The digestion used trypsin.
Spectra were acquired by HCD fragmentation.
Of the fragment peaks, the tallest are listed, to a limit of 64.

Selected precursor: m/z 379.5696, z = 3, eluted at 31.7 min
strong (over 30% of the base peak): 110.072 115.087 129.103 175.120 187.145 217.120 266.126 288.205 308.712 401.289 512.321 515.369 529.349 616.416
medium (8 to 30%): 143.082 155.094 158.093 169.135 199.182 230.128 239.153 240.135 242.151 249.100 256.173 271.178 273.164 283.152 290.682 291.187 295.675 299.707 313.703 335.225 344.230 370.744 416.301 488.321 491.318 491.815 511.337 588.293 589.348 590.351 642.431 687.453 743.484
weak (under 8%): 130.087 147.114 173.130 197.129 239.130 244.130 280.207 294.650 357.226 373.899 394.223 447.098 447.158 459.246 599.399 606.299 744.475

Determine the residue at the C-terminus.
Arginine, written R.

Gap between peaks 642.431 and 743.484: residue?
The step is 101.053; threonine (T) has residue mass 101.048 and matches it.

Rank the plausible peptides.
HQKTLQLLR
Confidence: 99%

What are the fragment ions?
110.072 [imm(H)]; 158.093 [y1-NH3]; 175.120 [y1]; 239.130 [b4-H2O^2]; 242.151 [int LQ]; 249.100 [b2-NH3]; 266.126 [b2]; 271.178 [y2-NH3]; 288.205 [y2]; 295.675 [b5-H2O^2]; 373.899 [precursor-NH3^3]; 394.223 [b3]; 401.289 [y3]; 491.318 [y8-H2O^2]; 491.815 [y8-NH3^2]; 511.337 [y4-H2O]; 512.321 [y4-NH3]; 529.349 [y4]; 590.351 [b5-H2O]; 642.431 [y5]; 743.484 [y6]